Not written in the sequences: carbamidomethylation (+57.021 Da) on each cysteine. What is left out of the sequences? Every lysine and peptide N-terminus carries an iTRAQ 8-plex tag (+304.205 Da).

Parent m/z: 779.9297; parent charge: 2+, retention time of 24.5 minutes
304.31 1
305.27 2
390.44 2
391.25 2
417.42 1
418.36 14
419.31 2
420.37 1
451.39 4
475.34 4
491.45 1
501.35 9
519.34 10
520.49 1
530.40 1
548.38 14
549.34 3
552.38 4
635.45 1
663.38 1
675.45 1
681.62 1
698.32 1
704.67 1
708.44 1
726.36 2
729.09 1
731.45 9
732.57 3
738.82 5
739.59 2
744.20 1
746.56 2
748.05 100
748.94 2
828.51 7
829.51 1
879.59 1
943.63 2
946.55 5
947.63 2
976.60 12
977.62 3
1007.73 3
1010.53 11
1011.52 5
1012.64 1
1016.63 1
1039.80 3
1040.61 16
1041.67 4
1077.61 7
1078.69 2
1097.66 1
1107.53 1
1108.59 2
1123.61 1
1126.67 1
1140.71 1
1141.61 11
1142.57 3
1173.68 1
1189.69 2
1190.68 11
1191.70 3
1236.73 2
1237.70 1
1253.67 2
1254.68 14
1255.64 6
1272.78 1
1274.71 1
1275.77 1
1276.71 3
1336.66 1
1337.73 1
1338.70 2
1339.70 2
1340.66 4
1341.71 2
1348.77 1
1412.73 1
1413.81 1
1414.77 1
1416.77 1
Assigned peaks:
* 451.39 = y1 +K
* 552.38 = y2 +T
* 828.51 = y4 +M(ox)E
* 943.63 = y5 +D
* 1040.61 = y6 +P
* 1141.61 = y7 +T
* 418.36 = b1 +L
* 519.34 = b2 +T
* 731.45 = b4 +PD
* 1007.73 = b6 +M(ox)E
* 1108.59 = b7 +T
* 501.35 = b2-H2O
* 419.31 = b1 isotope
* 520.49 = b2 isotope
* 732.57 = b4 isotope
* 829.51 = y4 isotope
* 1041.67 = y6 isotope
* 1142.57 = y7 isotope
Rank 1: LTPDM(ox)ETK 99%
Modifications: oxidation on M5 | Theoretical neutral mass: 1557.8534 Da | Explained intensity: 27% | Bond coverage: 6 of 7 | Order not shown by the fragments: M5-E6

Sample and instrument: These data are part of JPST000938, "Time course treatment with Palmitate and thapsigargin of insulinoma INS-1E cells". Organism of origin: Rattus rattus. The sample: material: INS-1E insulinoma cells; strain: INS-1E. The proteins underwent trypsin digestion. The measurements used LTQ Orbitrap Velos as the mass spectrometer and CID for fragmentation. Low-resolution MS/MS; allow 0.5 m/z on fragment masses.